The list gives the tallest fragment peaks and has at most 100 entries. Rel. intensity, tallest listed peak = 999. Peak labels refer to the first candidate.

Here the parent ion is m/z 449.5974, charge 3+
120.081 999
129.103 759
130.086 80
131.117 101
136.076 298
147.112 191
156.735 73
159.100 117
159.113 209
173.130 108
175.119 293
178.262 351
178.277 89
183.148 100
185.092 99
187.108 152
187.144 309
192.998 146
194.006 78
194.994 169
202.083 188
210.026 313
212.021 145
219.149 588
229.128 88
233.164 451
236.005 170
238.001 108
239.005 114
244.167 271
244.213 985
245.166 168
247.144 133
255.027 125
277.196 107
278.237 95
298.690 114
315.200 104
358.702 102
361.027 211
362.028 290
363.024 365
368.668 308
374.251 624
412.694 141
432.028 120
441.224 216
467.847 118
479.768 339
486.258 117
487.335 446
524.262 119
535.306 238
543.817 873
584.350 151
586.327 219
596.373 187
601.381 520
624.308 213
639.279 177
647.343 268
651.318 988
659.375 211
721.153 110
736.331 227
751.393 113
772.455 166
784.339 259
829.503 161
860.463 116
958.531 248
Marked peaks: y1+ +K = 147.112, y3+ +AR = 374.251, y4+ +I = 487.335, y4++ = 244.167, y5+ +N = 601.381, y8+ +EEV = 958.531, y8++ = 479.768, y9++ +K = 543.817, b5+ = 647.343, b7+ +VN = 860.463, y1-H2O+ = 129.103, y1-NH3+ = 130.086, y5-NH3+ = 584.350, y9-NH3++ = 535.306, a2+ = 233.164, int KEEV = 486.258, imm F = 120.081
Interpretation: FLKEEVNIARK, probability 99%
Modifications: none | Chemical formula: C61H103N17O17 | Calculated monoisotopic mass: 1345.7718 Da | Bond coverage: 7 of 10 | From protein: Neuronal-specific septin-3 (Septin3, Q9Z1S5) | Location: 153-163 | Neutral mass: 1345.770 Da | Order taken from the database: F1-L2, A9-R10

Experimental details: Material from Mus musculus was analysed. Sample conditions: material: brain; time: adult; extract: 80S ribosome (monosome) proteins. Protein digestion was performed with trypsin. MS/MS on Orbitrap Fusion Lumos, fragmentation by HCD.